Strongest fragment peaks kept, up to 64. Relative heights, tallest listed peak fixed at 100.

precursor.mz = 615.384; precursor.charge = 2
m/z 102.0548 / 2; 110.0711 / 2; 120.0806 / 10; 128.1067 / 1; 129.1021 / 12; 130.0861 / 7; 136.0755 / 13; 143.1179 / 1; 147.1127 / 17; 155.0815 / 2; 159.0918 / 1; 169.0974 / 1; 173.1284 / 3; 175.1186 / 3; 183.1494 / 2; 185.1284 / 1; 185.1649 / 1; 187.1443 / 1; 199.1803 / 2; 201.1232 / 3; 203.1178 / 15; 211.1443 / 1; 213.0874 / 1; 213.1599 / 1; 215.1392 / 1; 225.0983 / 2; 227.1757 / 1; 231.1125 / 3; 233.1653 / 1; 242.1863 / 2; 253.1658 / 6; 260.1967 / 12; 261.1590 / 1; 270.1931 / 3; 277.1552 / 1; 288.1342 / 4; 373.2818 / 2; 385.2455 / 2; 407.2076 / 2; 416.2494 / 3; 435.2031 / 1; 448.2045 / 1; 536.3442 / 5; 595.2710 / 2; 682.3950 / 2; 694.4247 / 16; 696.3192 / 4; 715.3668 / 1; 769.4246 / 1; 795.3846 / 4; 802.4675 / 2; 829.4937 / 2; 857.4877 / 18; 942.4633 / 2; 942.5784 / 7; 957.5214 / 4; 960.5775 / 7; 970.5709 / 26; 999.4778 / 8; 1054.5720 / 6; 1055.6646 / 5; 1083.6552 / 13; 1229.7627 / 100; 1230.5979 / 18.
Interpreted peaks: y1 (147.1127), y2 (260.1967), y3 (373.2818), y4 (536.3442), y8 (960.5775), b2 (270.1931), b6 (694.4247), b7 (857.4877), b8 (970.5709), b9 (1083.6552), y1-H2O (129.1021), y1-NH3 (130.0861), y2-H2O (242.1863), b2-NH3 (253.1658), a7 (829.4937), a8 (942.5784), a9 (1055.6646), precursor (1229.7627), immonium Y (136.0755)
Rank 1: LRPLVDYLLK
Reliability: 0.99
Modified residues: none | Chemical formula: C59H100N14O14 | Explained intensity: 67% | Precursor neutral mass: 1228.753 Da

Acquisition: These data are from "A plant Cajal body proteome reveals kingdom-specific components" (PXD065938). Organism of origin: Nicotiana benthamiana. Sample conditions: material: leaf nuclear fractions and isolated Cajal bodies; extract: fluorescence-activated sorted nuclei and particles, crosslink reversed; method: label-free, Orbitrap Exploris 480, top20 HCD; pooled peak list. Digestion: trypsin. Processing: isotope clusters collapsed and converted to charge 1; other peaks left as measured.